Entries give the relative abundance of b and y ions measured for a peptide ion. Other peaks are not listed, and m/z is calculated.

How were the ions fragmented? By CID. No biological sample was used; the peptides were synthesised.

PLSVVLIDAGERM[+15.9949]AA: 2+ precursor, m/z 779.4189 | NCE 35
298.176 4 b3
308.127 4 y3
397.245 6 b4
464.229 20 y4
496.313 11 b5
581.300 7 y11++
593.271 13 y5
609.397 36 b6
625.859 14 b12++
650.293 45 y6
674.350 3 y13++
699.376 100 b13++
721.330 76 y7
722.481 48 b7
730.893 4 y14++
734.895 77 b14++
836.357 71 y8
837.508 59 b8
908.545 16 b9
949.441 70 y9
965.567 7 b10
1094.609 10 b11
1250.710 13 b12
1347.694 8 y13
1397.746 2 b13

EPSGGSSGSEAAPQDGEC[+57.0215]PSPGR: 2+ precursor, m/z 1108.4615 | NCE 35
329.193 2 y3
513.278 9 y5
673.309 12 y6
802.351 1 y7
859.373 18 y8
875.338 2 b10
946.375 4 b11
951.898 3 y20++
974.400 5 y9
995.414 3 y21++
1017.412 14 b12
1199.511 100 y11
1270.548 21 y12
1341.585 9 y13
1357.550 6 b15
1470.628 3 y14
1543.614 2 b17
1557.660 2 y15
1614.681 3 y16
1701.713 2 y17
1703.645 2 b18

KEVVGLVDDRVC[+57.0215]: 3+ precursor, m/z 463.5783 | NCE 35
179.048 14 y1
278.117 6 y2
313.697 6 b6++
332.640 22 y5++
357.213 2 b3
363.231 43 b7++
382.174 50 y6++
420.745 9 b8++
434.218 3 y3
438.716 2 y7++
456.282 3 b4
478.258 3 b9++
513.303 9 b5
549.245 17 y4
556.309 25 b10++
605.843 63 b11++
626.387 96 b6
664.272 100 y5
725.456 14 b7
763.340 7 y6

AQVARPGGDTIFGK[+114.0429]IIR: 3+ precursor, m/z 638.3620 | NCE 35
200.103 9 b2
201.147 1 y3++
263.658 1 b5++
288.203 12 y2
299.171 7 b3
322.216 2 y4++
340.696 2 b7++
350.727 5 y5++
369.206 1 b8++
370.208 1 b4
401.287 13 y3
424.261 52 y6++
426.720 2 b9++
477.244 23 b10++
480.803 9 y7++
526.310 20 b5
531.327 12 y8++
533.786 41 b11++
588.840 5 y9++
607.320 49 b12++
617.351 6 y10++
623.362 10 b6
643.425 7 y4
680.384 2 b7
694.388 18 y12++
700.446 66 y5
737.405 3 b8
756.900 12 b14++
772.439 10 y13++
807.957 84 y14++
813.442 16 b15++
847.515 95 y6
852.432 9 b9
857.492 100 y15++
869.984 22 b16++
921.521 1 y16++
953.480 19 b10
960.599 5 y7
1061.647 2 y8
1066.564 25 b11
1213.632 8 b12

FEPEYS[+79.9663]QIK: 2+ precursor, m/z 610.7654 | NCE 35
277.118 25 b2
278.131 3 y4++
424.184 15 y6++
472.710 100 y7++
503.214 1 b4
537.231 1 y8++
555.254 2 y4
666.277 1 b5
718.317 1 y5
847.360 1 y6
944.412 59 y7
1074.418 1 b8

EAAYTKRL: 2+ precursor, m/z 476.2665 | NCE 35
201.087 10 b2
272.124 11 b3
288.203 13 y2
340.708 10 y5++
376.227 74 y6++
410.719 100 b7++
411.745 61 y7++
416.298 17 y3
435.187 5 b4
517.346 44 y4
536.235 2 b5
680.409 37 y5
751.446 24 y6
820.431 3 b7
822.483 2 y7

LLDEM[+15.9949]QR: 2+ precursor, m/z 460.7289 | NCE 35
175.119 1 y1
227.175 26 b2
303.178 3 y2
342.202 6 b3
347.645 3 y5++
404.187 11 y6++
450.213 5 y3
579.255 8 y4
618.280 2 b5
694.282 100 y5
807.367 5 y6

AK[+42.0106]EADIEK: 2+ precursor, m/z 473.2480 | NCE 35
147.113 4 y1
242.150 41 b2
276.155 6 y2
371.193 19 b3
389.239 13 y3
400.195 1 b7++
437.729 19 y7++
442.230 5 b4
504.266 6 y4
557.257 10 b5
575.304 29 y5
670.341 6 b6
704.346 100 y6
799.383 7 b7

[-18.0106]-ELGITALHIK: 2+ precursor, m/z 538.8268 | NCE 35
225.123 2 b2
260.197 6 y2
341.716 3 y6++
395.229 9 b4
397.256 15 y3
398.258 5 y7++
426.769 13 y8++
496.277 20 b5
510.340 21 y4
567.314 4 b6
581.377 35 y5
680.398 2 b7
682.425 100 y6
817.457 12 b8
852.530 2 y8
930.541 11 b9

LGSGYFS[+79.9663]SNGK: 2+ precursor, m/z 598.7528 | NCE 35
204.134 3 y2
258.145 21 b3
286.607 8 y5++
315.166 8 b4
318.177 12 y3
360.142 2 y6++
405.209 5 y4
441.673 4 y7++
470.184 100 y8++
478.230 23 b5
513.700 44 y9++
542.211 99 y10++
572.208 32 y5
625.298 21 b6
719.276 88 y6
882.339 20 y7
939.361 19 y8
993.371 2 b9
1026.393 12 y9
1050.393 5 b10
1083.414 12 y10

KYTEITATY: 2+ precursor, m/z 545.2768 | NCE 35
182.081 36 y1
283.129 50 y2
292.166 3 b2
354.166 14 y3
393.213 6 b3
404.216 3 b7++
455.214 89 y4
522.256 16 b4
568.298 11 y5
635.340 83 b5
697.340 5 y6
736.388 30 b6
798.388 3 y7
807.425 61 b7
908.472 100 b8